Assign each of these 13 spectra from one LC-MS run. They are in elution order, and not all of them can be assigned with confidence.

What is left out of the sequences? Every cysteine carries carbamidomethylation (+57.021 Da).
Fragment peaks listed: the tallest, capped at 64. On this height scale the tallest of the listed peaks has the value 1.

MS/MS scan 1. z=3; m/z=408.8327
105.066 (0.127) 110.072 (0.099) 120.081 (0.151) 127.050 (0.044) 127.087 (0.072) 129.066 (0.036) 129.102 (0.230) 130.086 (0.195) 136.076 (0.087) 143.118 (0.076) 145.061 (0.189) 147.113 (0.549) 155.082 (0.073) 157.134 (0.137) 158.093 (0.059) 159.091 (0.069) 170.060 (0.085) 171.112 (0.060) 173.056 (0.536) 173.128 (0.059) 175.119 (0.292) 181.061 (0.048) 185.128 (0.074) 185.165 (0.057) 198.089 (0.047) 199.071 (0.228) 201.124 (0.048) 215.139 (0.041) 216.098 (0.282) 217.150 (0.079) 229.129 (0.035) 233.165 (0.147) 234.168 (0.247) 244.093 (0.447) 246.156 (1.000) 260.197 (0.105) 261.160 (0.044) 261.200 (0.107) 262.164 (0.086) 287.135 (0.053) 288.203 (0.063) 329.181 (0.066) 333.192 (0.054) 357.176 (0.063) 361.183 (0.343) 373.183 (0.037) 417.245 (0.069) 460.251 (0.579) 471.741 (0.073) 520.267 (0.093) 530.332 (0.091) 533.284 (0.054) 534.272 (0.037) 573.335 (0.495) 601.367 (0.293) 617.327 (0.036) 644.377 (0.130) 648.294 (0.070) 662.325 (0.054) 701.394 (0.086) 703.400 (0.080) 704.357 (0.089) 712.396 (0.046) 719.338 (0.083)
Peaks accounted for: no assignments
Matches: no peptide assigned

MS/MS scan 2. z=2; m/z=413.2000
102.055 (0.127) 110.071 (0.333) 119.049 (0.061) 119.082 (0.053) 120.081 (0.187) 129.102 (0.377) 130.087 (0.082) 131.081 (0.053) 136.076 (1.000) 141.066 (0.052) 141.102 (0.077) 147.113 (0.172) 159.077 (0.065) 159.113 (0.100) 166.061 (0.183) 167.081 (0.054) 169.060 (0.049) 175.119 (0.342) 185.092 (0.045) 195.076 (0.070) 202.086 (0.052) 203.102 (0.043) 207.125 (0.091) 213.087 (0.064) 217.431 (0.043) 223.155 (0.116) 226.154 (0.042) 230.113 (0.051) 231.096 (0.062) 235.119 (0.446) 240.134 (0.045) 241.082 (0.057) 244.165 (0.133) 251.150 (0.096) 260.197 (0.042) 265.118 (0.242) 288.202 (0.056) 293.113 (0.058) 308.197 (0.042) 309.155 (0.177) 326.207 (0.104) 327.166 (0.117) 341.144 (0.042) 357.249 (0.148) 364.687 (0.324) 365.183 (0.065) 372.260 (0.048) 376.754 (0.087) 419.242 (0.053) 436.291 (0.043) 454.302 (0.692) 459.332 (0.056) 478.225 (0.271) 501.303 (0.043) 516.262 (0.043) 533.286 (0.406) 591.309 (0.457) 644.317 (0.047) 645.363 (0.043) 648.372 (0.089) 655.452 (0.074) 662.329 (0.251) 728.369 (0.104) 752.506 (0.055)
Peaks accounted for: no assignments
Matches: no reliable match

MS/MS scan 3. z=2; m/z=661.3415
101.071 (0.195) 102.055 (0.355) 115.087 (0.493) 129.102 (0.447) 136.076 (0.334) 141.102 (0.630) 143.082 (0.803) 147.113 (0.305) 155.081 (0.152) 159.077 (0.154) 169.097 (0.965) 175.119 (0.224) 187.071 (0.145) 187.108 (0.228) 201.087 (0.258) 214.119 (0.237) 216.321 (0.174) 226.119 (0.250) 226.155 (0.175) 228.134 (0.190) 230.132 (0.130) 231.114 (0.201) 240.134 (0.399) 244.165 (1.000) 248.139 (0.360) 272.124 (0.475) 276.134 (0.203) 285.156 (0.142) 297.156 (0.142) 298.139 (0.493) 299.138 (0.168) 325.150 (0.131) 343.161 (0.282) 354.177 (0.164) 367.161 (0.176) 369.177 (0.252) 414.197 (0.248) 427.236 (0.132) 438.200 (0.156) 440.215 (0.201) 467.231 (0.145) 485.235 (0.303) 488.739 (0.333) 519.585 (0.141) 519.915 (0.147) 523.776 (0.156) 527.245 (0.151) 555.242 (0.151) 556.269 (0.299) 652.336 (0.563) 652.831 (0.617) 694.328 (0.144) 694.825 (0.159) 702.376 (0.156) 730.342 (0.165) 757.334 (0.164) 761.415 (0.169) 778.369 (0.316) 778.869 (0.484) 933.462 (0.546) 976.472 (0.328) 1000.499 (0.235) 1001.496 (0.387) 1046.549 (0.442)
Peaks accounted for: no assignments
Matches: not identified
Several fragments fit a peptide of similar m/z: AAEAAAAPAESAAPAAGEEPSKEEGEPK, 4+, precursor 659.81. Ions: b2 143.082, y1 147.113, y2 244.165, b3 272.124, b4 343.161, b5 414.197, b6 485.235, b7 556.269, y9 1000.499

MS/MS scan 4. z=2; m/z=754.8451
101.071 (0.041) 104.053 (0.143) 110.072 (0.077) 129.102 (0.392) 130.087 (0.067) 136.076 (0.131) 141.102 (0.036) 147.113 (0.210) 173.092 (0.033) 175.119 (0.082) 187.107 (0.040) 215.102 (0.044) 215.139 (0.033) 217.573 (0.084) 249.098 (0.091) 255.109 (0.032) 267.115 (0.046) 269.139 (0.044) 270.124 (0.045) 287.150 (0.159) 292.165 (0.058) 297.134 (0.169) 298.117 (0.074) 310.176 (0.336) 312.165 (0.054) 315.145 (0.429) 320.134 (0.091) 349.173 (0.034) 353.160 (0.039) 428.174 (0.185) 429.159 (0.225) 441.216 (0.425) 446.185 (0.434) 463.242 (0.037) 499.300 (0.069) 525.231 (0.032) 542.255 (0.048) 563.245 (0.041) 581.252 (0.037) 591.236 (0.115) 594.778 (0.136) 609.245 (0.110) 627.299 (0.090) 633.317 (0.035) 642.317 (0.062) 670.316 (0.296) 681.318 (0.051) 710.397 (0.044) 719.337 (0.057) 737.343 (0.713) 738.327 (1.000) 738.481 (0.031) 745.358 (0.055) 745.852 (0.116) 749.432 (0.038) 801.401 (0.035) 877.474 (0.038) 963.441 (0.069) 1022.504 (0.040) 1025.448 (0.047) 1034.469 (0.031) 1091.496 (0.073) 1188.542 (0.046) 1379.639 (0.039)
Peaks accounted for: no assignments
Matches: not identified

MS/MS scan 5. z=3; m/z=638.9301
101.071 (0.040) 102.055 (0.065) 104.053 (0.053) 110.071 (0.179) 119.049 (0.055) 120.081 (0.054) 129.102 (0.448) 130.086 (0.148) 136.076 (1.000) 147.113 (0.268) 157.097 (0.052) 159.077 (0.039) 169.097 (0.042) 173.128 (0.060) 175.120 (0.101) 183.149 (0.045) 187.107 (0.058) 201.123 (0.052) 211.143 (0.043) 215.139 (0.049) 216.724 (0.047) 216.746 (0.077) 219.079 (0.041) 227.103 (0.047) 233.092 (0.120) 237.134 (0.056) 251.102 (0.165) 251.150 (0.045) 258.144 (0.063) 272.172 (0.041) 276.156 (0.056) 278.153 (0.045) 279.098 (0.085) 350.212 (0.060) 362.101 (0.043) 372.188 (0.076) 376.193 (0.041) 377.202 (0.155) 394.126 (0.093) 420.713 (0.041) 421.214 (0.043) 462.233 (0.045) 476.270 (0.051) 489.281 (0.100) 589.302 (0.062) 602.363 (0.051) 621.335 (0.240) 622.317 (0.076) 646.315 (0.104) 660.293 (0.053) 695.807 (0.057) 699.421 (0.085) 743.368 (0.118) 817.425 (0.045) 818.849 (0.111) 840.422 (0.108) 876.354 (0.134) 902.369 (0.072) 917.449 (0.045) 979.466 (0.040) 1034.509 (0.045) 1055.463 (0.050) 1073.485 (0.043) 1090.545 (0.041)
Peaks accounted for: no assignments
Matches: no peptide assigned

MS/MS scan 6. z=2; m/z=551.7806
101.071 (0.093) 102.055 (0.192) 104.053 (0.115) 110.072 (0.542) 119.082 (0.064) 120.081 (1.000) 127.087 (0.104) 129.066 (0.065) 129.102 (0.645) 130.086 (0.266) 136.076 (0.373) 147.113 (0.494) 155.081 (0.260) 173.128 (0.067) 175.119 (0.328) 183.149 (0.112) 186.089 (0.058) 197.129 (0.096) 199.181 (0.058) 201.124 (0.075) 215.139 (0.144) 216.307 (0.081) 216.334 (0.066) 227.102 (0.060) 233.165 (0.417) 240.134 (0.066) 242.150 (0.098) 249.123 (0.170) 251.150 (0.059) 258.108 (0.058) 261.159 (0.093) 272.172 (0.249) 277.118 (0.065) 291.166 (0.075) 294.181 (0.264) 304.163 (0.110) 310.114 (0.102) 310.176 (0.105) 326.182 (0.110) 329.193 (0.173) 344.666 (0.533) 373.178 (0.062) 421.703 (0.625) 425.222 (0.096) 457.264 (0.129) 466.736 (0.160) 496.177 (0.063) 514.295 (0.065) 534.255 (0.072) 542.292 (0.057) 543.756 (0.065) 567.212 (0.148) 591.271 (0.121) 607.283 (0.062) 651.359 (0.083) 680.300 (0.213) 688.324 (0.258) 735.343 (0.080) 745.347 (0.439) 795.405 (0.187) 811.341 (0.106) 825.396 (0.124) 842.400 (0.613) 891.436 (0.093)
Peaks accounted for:
y1 +R	175.119
y2 +E	304.163
y4 +TE	534.255
y5 +G	591.271
y6 +P	688.324
y6 2+	344.666
y7 +G	745.347
y7 2+	373.178
y8 +P	842.400
y8 2+	421.703
b2 +FL	261.159
a2	233.165
E immonium	102.055
F immonium	120.081
Matches: {"FLPGPGTEER": "95%"}
Formula: C49H75N13O16 | Backbone bonds with an ion: 7 of 9 | Organism: Homo sapiens | Order not fixed by the main ion series: F1-L2, T7-E8
Probable co-eluting peptide: DGHGEAIMFK, 2+, precursor 552.76. Ions: y1 147.113, y2 294.181, b3 310.114, y3 425.222, b5 496.177, b6 567.212, b7 680.300, y7 795.405, b8 811.341

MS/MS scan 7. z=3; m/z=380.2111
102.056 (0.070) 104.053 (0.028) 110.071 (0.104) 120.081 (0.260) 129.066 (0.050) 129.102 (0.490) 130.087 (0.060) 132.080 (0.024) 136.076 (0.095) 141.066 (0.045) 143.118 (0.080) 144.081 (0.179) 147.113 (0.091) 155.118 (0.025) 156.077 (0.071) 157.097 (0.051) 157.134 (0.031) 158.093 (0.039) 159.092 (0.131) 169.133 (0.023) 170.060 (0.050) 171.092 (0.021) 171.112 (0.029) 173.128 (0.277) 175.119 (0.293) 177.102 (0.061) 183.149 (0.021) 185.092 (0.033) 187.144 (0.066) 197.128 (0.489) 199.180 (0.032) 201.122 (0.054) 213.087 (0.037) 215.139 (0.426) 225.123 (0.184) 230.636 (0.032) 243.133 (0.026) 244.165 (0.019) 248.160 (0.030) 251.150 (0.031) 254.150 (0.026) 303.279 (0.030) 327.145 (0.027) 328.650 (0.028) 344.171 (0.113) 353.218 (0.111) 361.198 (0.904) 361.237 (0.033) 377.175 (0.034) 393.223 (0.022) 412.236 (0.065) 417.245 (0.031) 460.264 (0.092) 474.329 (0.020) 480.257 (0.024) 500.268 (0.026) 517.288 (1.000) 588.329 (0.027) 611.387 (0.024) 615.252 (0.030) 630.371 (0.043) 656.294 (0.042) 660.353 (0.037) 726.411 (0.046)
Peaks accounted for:
y1 +K	147.113
y2 +T	248.160
y5 +LHL	611.387
y6 +D	726.411
y7 2+ +P	412.236
b2 +SL	201.122
y1-H2O	129.102
y1-NH3	130.087
y9-H2O 2+	517.288
a2	173.128
H immonium	110.071
Matches: {"SLDPDLHLTK": "80%", "another sequence or form": "20%"}

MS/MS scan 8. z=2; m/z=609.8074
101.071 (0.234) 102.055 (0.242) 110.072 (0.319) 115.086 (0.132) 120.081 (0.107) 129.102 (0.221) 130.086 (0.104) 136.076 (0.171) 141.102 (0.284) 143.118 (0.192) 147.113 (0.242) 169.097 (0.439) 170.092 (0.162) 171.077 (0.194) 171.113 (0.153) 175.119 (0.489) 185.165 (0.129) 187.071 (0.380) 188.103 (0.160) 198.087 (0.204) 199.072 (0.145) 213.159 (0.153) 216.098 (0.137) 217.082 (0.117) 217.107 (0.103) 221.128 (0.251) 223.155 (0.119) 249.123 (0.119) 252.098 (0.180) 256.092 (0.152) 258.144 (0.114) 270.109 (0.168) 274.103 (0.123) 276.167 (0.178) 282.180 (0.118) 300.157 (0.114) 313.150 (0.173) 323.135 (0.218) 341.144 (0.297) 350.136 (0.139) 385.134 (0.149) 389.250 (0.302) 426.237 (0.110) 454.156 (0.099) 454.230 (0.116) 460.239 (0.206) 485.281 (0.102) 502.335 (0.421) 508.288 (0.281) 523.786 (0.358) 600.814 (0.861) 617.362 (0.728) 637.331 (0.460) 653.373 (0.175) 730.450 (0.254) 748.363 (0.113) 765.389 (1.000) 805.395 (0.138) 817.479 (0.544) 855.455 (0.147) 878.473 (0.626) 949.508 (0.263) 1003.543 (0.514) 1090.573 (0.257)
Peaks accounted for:
y1 +R	175.119
y4 +VSF	508.288
y5 +E	637.331
y10	1090.573
a1	101.071
precursor-H2O 2+	600.814
E immonium	102.055
F immonium	120.081
Matches: {"QGPEGLEVSFR": "30%", "another sequence or form": "70%"}

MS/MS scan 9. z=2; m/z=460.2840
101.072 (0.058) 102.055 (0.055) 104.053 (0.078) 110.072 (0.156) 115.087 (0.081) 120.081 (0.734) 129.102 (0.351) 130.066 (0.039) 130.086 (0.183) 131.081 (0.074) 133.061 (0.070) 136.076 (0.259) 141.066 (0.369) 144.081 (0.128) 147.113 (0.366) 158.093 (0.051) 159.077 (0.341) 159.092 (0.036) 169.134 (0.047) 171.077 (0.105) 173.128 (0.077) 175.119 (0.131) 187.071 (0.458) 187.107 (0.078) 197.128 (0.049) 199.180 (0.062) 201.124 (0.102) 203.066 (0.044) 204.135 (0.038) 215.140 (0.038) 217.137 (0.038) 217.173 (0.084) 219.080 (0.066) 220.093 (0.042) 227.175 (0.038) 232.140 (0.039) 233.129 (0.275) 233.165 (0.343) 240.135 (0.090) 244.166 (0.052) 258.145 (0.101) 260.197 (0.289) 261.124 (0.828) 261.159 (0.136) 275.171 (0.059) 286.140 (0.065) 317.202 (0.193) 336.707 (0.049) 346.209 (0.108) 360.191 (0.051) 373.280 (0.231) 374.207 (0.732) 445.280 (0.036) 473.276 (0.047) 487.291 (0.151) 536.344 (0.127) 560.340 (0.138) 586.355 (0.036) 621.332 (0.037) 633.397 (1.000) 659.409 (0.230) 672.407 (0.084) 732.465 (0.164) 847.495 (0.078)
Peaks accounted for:
y1 +K	147.113
y2 +Q	275.171
y3 +A	346.209
y5 +TL	560.340
y6 +V	659.409
b2 +FL	261.159
y1-H2O	129.102
y1-NH3	130.086
y2-NH3	258.145
a2	233.165
Q immonium	101.072
F immonium	120.081
Matches: {"FLVTLAQK": "85%", "another sequence or form": "15%"}
Formula: C44H74N10O11 | Backbone bonds with an ion: 5 of 7 | Organism: Homo sapiens | Order not fixed by the main ion series: F1-L2, T4-L5
Probable co-eluting peptide: ADVPYILK, 2+, precursor 459.77. Ions: b2 187.071, y2 260.197, b3 286.140, y3 373.280, y4 536.344, y5 633.397, y6 732.465, y7 847.495

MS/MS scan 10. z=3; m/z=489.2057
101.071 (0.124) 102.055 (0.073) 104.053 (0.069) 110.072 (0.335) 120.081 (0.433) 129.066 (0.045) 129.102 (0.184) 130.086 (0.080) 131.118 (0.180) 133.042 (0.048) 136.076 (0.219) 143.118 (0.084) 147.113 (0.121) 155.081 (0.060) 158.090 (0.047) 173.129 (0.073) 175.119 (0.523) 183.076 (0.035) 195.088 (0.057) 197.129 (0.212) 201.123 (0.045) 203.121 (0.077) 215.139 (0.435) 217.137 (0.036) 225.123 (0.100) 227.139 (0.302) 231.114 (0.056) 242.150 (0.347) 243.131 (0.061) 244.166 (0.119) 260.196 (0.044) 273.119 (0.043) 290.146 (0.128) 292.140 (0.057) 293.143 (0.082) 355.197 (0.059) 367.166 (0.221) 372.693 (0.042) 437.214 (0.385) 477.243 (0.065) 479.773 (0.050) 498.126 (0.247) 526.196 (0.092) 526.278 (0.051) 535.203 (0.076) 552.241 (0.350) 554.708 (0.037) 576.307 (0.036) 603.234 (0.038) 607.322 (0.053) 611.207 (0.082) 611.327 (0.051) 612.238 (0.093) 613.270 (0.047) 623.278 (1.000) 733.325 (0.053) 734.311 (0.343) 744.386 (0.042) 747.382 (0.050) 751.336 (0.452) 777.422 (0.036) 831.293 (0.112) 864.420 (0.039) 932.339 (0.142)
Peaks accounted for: no assignments
Matches: no confident match

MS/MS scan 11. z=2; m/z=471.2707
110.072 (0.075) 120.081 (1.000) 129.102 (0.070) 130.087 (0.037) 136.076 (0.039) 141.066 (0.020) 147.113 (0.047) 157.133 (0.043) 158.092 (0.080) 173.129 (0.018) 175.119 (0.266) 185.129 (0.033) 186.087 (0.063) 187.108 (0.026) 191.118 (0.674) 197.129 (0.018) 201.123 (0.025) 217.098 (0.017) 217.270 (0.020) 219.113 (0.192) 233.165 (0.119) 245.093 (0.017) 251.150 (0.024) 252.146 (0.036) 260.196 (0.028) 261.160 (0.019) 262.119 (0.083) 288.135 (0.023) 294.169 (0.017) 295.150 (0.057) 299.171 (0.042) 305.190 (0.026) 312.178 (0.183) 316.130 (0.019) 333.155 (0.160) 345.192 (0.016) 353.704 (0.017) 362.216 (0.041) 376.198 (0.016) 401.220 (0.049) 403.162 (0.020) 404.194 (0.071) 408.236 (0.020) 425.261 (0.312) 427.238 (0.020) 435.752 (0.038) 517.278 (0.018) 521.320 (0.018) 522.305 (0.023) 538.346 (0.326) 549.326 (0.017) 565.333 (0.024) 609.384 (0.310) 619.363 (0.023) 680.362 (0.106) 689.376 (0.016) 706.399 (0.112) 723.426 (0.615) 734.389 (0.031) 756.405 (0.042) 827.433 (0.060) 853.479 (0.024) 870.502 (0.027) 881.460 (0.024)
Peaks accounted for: no assignments
Matches: no confident match

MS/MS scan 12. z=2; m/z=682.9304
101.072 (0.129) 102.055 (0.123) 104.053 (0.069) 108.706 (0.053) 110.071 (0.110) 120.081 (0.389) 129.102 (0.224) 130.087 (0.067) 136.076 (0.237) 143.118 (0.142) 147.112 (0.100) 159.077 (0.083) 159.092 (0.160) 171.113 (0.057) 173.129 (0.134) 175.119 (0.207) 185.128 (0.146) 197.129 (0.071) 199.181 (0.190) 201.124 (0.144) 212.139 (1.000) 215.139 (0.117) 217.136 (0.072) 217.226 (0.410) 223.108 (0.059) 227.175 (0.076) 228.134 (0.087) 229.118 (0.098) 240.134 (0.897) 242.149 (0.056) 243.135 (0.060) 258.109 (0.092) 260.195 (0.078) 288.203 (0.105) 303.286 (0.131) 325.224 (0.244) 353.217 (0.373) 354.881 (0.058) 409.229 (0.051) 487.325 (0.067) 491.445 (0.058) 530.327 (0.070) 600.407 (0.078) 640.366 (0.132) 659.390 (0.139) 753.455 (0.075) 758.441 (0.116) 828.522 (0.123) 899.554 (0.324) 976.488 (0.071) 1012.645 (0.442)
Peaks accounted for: no assignments
Matches: no reliable match

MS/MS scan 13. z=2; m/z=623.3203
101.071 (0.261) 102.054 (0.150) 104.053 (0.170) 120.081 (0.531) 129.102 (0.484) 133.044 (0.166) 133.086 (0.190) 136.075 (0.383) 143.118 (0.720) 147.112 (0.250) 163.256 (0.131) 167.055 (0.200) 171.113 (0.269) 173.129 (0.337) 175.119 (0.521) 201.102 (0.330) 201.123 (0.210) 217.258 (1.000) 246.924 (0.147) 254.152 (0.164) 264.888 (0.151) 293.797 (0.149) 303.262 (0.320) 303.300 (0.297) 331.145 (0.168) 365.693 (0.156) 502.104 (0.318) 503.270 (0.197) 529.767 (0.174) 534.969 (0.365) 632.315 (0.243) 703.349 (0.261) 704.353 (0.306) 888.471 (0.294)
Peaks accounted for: no assignments
Matches: no reliable match

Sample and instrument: This sample is of Homo sapiens origin. Recorded for this sample: material: brain tissue; clinical group: idiopathic Parkinson's disease. The sample was digested using trypsin. Precursors were fragmented using HCD; instrument: Q Exactive HF.